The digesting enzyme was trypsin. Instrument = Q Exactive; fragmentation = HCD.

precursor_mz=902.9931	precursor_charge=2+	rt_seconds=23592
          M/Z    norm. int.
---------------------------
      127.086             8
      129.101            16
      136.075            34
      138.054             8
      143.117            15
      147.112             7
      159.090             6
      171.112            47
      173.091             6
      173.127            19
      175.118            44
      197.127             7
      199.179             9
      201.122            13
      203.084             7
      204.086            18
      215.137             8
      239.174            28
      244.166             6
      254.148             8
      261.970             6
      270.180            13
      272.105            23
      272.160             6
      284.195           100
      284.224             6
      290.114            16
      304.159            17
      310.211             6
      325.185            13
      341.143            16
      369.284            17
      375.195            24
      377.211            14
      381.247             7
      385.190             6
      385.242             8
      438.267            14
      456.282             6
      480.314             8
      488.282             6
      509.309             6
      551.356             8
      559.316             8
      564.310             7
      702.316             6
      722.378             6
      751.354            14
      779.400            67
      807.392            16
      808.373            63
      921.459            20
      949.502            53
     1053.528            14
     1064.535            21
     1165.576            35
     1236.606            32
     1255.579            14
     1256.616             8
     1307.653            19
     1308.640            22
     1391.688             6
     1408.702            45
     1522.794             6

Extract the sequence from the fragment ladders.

The 2+ precursor at m/z 902.9931 corresponds to a neutral mass of 1803.972 Da.

y series, read from the C-terminus, starting from water plus a proton (19.018):
y1 175.118: +156.100 = R
y2 304.159: +129.041 = E
y3 375.195: +71.036 = A
y4 488.282: +113.087 = L/I
y5 559.316: +71.034 = A
y6 722.378: +163.062 = Y
y7 779.400: +57.022 = G
y9 949.502: +170.102 = tentatively A + V, or G + L/I, order unknown
y10 1064.535: +115.033 = D
y11 1165.576: +101.041 = T
y12 1236.606: +71.030 = A
y13 1307.653: +71.047 = A
y14 1408.702: +101.049 = T
What remains between the final y ion and the whole peptide (MH+)? 396.28 = unidentified residues

With a proton (1.007) as the starting point, the b ladder from the N-terminus reads:
b2 171.112: +170.105 = tentatively A + V, or G + L/I, order unknown
b3 284.195: +113.083 = L/I

Across the two ladders, b 284.195 to the complement of y 1408.702: 113.09 = L/I

That gives [170.105]LLTAATD[170.102]GYALAER; these steps do not settle the rest. L stands for leucine or isoleucine, which have the same mass.

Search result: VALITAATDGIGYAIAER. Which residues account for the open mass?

- VA: calculated 170.106, observed 170.105
- GI: calculated 170.106, observed 170.102
The peptide's calculated mass is 1803.973 Da.

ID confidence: 0.99
Explained peaks: [(175.118, "y1"), (304.159, "y2"), (375.195, "y3"), (488.282, "y4"), (559.316, "y5"), (722.378, "y6"), (779.400, "y7"), (949.502, "y9"), (1064.535, "y10"), (1165.576, "y11"), (1236.606, "y12"), (1307.653, "y13"), (1408.702, "y14"), (171.112, "b2"), (284.195, "b3"), (480.314, "b5-H2O"), (551.356, "b6-H2O"), (143.117, "a2"), (173.091, "int. TA"), (197.127, "int. IT-H2O"), (215.137, "int. IT"), (136.075, "imm(Y)")]